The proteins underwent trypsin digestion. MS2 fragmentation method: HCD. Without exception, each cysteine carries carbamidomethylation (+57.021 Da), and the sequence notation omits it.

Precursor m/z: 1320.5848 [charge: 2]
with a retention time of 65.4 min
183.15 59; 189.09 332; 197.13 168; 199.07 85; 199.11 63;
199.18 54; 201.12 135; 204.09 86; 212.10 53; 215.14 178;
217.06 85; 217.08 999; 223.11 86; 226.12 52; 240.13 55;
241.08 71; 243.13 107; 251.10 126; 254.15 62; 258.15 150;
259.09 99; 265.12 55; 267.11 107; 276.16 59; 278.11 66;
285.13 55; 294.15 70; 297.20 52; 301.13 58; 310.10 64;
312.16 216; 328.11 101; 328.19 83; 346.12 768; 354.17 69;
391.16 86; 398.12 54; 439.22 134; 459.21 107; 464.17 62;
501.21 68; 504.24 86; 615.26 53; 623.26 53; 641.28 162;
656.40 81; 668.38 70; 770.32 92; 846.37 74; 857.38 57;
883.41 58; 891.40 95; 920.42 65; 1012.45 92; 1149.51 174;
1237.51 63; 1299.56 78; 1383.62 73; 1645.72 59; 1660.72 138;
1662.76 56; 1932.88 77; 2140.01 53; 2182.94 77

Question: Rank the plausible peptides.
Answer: SEEISYGTLYNSFHELESDYEK
Est. probability: 99%

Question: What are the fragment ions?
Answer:
mz,ion
189.09,a2
197.13,internal TL-H2O
199.07,b2-H2O
201.12,internal IS
215.14,internal TL
217.08,b2
223.11,internal SY-CO
243.13,internal EI
251.10,internal SY
258.15,y2-H2O
267.11,internal HE
276.16,y2
278.11,internal YN
328.11,b3-H2O
346.12,b3
439.22,y3
459.21,b4
501.21,internal SFHE
623.26,y5-H2O
641.28,y5
770.32,y6
883.41,y7
1012.45,y8
1149.51,y9
1383.62,y11
1660.72,y13

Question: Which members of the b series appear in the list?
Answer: b2, b3 and b4.